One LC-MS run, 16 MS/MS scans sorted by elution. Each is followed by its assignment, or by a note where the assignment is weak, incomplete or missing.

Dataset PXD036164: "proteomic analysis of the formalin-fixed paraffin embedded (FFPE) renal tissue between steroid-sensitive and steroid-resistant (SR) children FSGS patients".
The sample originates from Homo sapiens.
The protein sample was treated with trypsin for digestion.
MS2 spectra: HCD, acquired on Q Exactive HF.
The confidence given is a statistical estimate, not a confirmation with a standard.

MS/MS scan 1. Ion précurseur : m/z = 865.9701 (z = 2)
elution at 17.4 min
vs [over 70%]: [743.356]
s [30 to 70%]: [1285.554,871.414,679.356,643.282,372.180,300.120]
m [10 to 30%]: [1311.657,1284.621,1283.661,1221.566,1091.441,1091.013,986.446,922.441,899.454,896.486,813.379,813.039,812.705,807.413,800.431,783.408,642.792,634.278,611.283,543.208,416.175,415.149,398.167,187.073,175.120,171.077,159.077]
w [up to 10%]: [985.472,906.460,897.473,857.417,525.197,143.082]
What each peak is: {"175.12": "y1 +R", "906.46": "y7", "416.18": "y3-17", "807.41": "y14-18(2+)"}
Best candidate: VLGDVIEVHGK[Methyl]HEER
Match probability: 0.20
Next best: VLGDVIEVHGKHE[Methyl]ER [0.05]; VLGDVIEVHGKHEE[Methyl]R [0.05]
Positional isomers that this scan does not fully resolve.

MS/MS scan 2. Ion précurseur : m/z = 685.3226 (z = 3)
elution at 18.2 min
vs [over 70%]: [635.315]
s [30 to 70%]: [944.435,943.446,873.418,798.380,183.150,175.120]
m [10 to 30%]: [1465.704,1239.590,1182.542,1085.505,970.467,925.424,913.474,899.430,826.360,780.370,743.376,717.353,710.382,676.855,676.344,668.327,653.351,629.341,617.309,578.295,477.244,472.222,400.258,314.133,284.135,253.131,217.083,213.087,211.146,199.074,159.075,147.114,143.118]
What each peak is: {"253.13": "y2 +PH", "826.36": "y7", "925.42": "y8 +V", "943.45": "b9", "472.22": "b9(2+)", "780.37": "b14-18(2+)"}
Best candidate: VYM[Oxidation]GHGGKPWVSDFSHPH
Match probability: 0.35
Next best: VYMGHGGKP[Oxidation]WVSDFSHPH [0.05]
Positional isomers that this scan does not fully resolve.

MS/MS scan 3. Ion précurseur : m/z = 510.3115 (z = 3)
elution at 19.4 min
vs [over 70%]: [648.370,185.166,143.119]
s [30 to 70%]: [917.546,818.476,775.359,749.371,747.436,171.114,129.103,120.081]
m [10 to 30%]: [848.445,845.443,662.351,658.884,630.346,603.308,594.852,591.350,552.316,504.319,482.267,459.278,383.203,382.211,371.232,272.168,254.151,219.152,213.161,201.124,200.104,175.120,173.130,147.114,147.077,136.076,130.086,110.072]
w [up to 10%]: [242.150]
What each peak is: {"147.11": "y1 +K", "504.32": "y5", "591.35": "y6 +S", "648.37": "y7 +G", "747.44": "y8 +V", "818.48": "y9 +A", "917.55": "y10 +V", "459.28": "y10(2+)", "594.85": "y13(2+) +ATV", "658.88": "y14(2+) +Q", "213.16": "b2 +VL", "129.10": "y1-18", "130.09": "y1-17", "185.17": "a2", "143.12": "internal VA-28", "171.11": "internal VA", "173.13": "internal TV-28", "200.10": "internal QA", "201.12": "internal TV", "242.15": "internal LQ", "371.23": "internal ATVV"}
Best candidate: VLQATVVAVGSGSK[Dimethyl]GK
Match probability: 0.85
Backbone bonds with an ion: 9 of 15
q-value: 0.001

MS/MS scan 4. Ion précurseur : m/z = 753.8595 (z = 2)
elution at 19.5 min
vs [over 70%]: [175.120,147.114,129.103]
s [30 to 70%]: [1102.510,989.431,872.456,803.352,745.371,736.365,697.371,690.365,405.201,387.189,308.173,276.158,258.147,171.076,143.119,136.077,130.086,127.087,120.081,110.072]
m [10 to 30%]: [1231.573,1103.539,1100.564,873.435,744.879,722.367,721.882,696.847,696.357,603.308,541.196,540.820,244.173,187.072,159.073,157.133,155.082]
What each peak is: {"147.11": "y1 +K", "276.16": "y2 +E", "405.20": "y3 +E", "603.31": "y9(2+)", "187.07": "b2 +DA", "803.35": "b7", "989.43": "b8 +W", "1102.51": "b9 +I", "129.10": "y1-18", "130.09": "y1-17", "258.15": "y2-18", "387.19": "y3-18"}
Best candidate: DADETK[Methyl]EWIEEK
Match probability: 0.55
Next best: DADETKE[Methyl]WIEEK [0.20]; DADE[Methyl]TKEWIEEK [0.15]
Positional isomers that this scan does not fully resolve.

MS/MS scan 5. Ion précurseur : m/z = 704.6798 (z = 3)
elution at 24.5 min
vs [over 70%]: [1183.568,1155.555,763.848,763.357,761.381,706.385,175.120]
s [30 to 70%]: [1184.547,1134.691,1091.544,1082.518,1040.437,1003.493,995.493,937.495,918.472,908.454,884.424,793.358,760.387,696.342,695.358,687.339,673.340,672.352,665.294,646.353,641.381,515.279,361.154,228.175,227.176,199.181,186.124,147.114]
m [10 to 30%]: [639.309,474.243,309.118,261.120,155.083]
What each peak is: {"147.11": "y1 +K", "884.42": "y8", "665.29": "y13(2+)", "763.36": "y15(2+) +PV", "361.15": "b3 +NVM[Oxidation]", "474.24": "b4 +L", "186.12": "a2"}
Best candidate: NVM[Oxidation]LLPVGSADDGAHSQNE[Methyl]K
Match probability: 0.30

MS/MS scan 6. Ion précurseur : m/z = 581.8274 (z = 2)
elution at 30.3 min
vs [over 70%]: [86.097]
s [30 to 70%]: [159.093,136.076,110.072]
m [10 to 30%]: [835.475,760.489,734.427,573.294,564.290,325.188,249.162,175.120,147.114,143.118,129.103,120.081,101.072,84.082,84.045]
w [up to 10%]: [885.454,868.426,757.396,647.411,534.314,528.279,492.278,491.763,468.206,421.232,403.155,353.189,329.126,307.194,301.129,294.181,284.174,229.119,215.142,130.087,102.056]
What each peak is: {"147.11": "y1 +K", "284.17": "y2 +H", "421.23": "y3 +H", "534.31": "y4 +L", "647.41": "y5 +I", "760.49": "y6 +L", "403.16": "b3 +[Formyl]-STW", "129.10": "y1-18", "130.09": "y1-17", "84.08": "K-17 immonium", "86.10": "L/I immonium", "110.07": "H immonium", "159.09": "W immonium"}
Best candidate: [Formyl]-STWLILHHK
Match probability: 0.85
Backbone bonds with an ion: 6 of 8

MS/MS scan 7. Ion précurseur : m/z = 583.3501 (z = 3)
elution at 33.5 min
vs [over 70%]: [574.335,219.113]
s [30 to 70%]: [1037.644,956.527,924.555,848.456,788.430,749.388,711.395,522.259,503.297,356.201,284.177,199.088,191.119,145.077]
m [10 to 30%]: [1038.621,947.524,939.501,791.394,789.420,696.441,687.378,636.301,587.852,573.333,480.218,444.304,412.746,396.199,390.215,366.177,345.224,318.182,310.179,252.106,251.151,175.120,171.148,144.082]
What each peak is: {"175.12": "y1 +R", "390.22": "y4 +GSA", "503.30": "y5 +L", "574.34": "y6 +A", "711.40": "y7 +H", "356.20": "y7(2+)", "412.75": "y8(2+) +L", "939.50": "y9 +D", "696.44": "b6", "924.56": "b8 +LD", "1037.64": "b9 +L", "587.85": "b10(2+) +H", "366.18": "internal DLH"}
Best candidate: K[Dimethyl]LNQALLDLHALGSAR
Match probability: 0.85
Backbone bonds with an ion: 8 of 15
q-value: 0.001

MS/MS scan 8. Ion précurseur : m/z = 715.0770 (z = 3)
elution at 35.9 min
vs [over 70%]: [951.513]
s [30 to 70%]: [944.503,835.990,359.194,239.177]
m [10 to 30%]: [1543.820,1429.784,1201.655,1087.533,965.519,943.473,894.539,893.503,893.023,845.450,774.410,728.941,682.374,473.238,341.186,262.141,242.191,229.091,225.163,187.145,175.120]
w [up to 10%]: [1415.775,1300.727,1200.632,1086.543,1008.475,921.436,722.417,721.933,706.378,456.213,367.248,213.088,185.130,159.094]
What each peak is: -
Best candidate: none found

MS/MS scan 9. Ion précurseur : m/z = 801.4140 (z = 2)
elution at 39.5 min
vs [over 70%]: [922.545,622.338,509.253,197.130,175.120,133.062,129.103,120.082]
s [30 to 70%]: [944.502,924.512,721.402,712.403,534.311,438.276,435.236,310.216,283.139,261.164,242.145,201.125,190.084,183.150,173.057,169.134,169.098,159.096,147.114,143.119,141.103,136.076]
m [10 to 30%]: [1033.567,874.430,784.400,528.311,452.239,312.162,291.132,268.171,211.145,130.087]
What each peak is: {"175.12": "y1 +R", "509.25": "y4 +GNY", "622.34": "y5 +L", "721.40": "y6 +V", "197.13": "b2 +VP", "435.24": "b4 +TH", "534.31": "b5 +V", "712.40": "b7-18", "169.13": "a2", "136.08": "Y immonium"}
Best candidate: VPTHVPVC[Trioxidation]VLGNYR
Match probability: 0.85
Backbone bonds with an ion: 7 of 13
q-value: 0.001

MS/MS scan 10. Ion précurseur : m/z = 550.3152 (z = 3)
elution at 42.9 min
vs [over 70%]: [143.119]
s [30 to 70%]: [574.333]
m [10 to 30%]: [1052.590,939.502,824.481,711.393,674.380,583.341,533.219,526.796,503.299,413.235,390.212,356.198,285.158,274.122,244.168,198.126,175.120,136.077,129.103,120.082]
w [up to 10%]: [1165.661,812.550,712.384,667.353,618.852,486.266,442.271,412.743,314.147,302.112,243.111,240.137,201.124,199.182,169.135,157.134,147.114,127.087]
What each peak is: {"175.12": "y1 +R", "390.21": "y4 +GSA", "503.30": "y5 +L", "574.33": "y6 +A", "711.39": "y7 +H", "356.20": "y7(2+)", "824.48": "y8 +L", "412.74": "y8(2+)", "939.50": "y9 +D", "1052.59": "y10 +L", "526.80": "y10(2+)", "1165.66": "y11 +L", "583.34": "y11(2+)", "618.85": "y12(2+) +A", "285.16": "b2 +[Carbamidomethyl]-LN", "486.27": "y5-17", "674.38": "y13-17(2+)", "143.12": "a1", "243.11": "internal NQ", "314.15": "internal NQA"}
Best candidate: [Carbamidomethyl]-LNQALLDLHALGSAR
Match probability: 0.65

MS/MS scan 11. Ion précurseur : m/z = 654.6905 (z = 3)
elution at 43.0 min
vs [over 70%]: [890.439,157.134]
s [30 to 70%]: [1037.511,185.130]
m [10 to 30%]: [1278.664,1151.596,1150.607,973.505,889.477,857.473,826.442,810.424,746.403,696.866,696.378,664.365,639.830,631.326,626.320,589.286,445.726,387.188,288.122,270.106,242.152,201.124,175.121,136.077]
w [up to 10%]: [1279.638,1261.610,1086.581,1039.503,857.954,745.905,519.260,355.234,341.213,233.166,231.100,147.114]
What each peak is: {"147.11": "y1 +K", "890.44": "y8", "445.73": "y8(2+)", "1037.51": "y9 +F", "519.26": "y9(2+)", "1150.61": "y10 +L", "1278.66": "y11 +Q", "639.83": "y11(2+)", "696.38": "y12(2+) +I", "745.91": "y13(2+) +V", "810.42": "y14(2+) +E", "889.48": "y16(2+) +GT", "185.13": "b2 +AL", "242.15": "b3 +G", "826.44": "y8-64", "1261.61": "y11-17", "631.33": "y11-17(2+)", "857.47": "y16-64(2+)", "157.13": "a2", "231.10": "internal TE", "288.12": "internal GTE", "355.23": "internal IQL", "387.19": "internal GTEV", "746.40": "y13(2+) iso1"}
Best candidate: ALGTEVIQLFPEK[Methyl]GNM[Oxidation]GK
Match probability: 0.60
Next best: ALGTEVIQLFPE[Methyl]KGNM[Oxidation]GK [0.20]
Positional isomers that this scan does not fully resolve.

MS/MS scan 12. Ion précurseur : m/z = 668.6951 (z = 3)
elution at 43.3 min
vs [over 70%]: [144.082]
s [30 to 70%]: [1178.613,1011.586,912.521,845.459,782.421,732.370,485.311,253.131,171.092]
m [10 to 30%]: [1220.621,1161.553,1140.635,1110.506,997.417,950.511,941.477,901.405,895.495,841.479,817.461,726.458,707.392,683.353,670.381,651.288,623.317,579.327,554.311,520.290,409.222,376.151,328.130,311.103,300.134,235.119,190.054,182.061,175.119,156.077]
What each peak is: {"175.12": "y1 +R", "409.22": "y3 +AY", "579.33": "y5 +AV", "707.39": "y6 +Q", "950.51": "y8 +SK[Formyl]", "1178.61": "y10 +DL", "941.48": "b8"}
Best candidate: HALIIYDDLSK[Formyl]QAVAYR
Match probability: 0.40

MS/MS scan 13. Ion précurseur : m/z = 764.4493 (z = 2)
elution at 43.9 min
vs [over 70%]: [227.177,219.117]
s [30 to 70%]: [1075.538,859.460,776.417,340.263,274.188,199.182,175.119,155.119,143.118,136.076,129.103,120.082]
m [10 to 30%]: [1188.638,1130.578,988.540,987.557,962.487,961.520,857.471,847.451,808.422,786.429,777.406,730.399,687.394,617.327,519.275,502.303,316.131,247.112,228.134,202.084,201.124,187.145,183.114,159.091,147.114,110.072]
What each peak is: -
Best candidate: not identified

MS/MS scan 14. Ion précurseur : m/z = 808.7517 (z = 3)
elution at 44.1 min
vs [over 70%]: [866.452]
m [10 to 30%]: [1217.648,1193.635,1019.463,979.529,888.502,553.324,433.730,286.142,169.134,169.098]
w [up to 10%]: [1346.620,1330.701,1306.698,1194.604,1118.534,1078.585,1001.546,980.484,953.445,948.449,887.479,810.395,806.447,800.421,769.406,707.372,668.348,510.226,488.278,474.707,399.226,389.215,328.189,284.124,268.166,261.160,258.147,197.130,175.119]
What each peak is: {"175.12": "y1 +R", "553.32": "y4 +IHQ", "668.35": "y5 +D", "769.41": "y6 +T", "866.45": "y7 +P", "433.73": "y7(2+)", "979.53": "y8 +I", "1078.59": "y9 +V", "1193.64": "y10 +D", "1306.70": "y11 +L", "474.71": "b10(2+)", "1019.46": "b11 +A", "510.23": "b11(2+)", "1118.53": "b12 +V", "1346.62": "b14 +LD", "887.48": "y16-17(2+)", "258.15": "internal KE", "328.19": "internal VLD", "399.23": "internal AVLD"}
Best candidate: [Formyl]-AGGM[Oxidation]ATTGKEAVLDVIPTDIHQR
Match probability: 0.80

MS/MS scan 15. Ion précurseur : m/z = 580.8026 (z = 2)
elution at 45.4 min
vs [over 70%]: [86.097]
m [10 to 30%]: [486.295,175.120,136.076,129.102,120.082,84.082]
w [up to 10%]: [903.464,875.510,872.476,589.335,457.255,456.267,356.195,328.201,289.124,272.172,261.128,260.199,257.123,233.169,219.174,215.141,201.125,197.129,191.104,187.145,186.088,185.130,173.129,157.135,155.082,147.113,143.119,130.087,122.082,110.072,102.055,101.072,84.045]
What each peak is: {"147.11": "y1 +K", "260.20": "y2 +L", "486.30": "y4 +PE", "872.48": "y8", "289.12": "b2 +[Formyl]-M[Oxidation]I", "129.10": "y1-18", "130.09": "y1-17", "261.13": "a2", "84.05": "E-18 immonium", "84.08": "K-17 immonium", "86.10": "L/I immonium", "102.06": "E immonium"}
Best candidate: [Formyl]-M[Oxidation]ISDAIPELK
Match probability: 0.40

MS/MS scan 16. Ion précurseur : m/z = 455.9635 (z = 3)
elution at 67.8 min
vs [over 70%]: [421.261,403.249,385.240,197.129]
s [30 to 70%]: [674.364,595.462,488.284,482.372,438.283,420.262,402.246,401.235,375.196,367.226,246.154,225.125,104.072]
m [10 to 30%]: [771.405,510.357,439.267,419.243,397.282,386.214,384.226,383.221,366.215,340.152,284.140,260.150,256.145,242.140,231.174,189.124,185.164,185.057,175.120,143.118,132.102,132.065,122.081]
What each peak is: {"175.12": "y1 +R", "246.15": "y2 +A", "375.20": "y3 +E", "488.28": "y4 +L", "674.36": "y5 +W", "771.41": "y6 +P", "386.21": "y6(2+)", "482.37": "b4", "595.46": "b5 +L"}
Best candidate: LK[Methyl]LLLPWLEAR
Match probability: 0.85
Backbone bonds with an ion: 7 of 10
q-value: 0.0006